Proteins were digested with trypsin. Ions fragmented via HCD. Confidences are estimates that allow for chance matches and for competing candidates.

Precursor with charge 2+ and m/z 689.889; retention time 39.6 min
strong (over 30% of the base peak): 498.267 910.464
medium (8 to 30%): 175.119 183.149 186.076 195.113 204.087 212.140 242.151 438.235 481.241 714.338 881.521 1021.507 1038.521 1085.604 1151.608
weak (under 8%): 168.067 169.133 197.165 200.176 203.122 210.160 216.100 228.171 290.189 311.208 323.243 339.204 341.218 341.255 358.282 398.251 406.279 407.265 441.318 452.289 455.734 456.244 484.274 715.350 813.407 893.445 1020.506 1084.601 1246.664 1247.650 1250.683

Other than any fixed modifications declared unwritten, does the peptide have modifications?
No modifications to list.

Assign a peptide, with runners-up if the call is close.
KVLQPVSEPPER, probability 99%

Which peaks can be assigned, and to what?
y1 175.119
y4 498.267
y6 714.338
y7 813.407
y8 910.464
y8^2 455.734
y9 1038.521
y10 1151.608
y11 1250.683
b2 228.171
b3 341.255
y4-NH3 481.241
y8-NH3 893.445
y9-H2O 1020.506
b2-H2O 210.160
b3-H2O 323.243
b4-NH3 452.289
a2 200.176
int. PP 195.113
int. LQ 242.151
int. LQP 339.204
int. VLQ 341.218